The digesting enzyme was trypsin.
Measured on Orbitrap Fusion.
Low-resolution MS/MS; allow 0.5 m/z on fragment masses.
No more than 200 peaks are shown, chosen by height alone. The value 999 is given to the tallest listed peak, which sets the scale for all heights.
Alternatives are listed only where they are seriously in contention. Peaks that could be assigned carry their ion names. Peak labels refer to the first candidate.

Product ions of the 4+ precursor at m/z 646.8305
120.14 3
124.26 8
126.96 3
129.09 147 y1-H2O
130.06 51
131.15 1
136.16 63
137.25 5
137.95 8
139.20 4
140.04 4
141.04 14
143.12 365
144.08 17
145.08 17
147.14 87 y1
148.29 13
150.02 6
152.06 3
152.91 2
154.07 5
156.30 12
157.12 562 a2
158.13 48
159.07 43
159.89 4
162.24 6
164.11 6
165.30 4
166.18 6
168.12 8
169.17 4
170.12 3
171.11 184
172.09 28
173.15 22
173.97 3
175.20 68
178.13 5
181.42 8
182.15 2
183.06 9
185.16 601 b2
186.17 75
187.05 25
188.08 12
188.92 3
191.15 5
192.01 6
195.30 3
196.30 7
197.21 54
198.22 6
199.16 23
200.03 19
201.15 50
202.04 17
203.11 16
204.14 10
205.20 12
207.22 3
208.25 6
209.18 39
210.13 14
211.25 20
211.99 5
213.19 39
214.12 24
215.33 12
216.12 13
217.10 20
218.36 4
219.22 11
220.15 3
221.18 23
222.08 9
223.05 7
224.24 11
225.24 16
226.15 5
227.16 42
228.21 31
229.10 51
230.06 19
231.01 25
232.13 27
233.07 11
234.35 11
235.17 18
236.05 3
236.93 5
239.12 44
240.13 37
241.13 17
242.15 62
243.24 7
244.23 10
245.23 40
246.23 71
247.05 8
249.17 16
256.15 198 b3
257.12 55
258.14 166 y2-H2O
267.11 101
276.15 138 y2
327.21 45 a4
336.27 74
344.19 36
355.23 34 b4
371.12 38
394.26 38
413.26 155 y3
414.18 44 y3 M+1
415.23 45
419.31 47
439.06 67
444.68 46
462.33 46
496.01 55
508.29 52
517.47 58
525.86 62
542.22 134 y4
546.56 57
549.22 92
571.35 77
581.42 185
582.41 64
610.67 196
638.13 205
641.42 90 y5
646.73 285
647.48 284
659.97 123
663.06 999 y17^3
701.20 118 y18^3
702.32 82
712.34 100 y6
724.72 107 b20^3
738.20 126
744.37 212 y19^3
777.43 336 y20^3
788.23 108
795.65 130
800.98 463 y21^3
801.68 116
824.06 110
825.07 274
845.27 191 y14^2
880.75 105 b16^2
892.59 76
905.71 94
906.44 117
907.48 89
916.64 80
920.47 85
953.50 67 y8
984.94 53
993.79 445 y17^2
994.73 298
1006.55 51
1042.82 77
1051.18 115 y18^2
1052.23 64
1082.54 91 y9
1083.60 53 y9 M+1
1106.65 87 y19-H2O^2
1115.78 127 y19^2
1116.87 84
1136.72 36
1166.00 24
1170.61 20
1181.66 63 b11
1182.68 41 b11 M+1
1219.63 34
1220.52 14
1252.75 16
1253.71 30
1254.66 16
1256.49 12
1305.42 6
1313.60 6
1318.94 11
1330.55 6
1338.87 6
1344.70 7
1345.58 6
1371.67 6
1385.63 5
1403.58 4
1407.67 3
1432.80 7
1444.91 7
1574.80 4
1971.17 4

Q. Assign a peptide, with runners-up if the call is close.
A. LAAVEDPAEREALHEQLAVEHEK [secure, 99%]

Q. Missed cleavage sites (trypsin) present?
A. 1; cleavage was missed after R10.

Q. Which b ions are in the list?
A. b2, b3, b4, b11, b16 and b20.

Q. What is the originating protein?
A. Propionyl-CoA carboxylase beta chain (MSMEG_4329, A0R0B6), residues 406 to 428.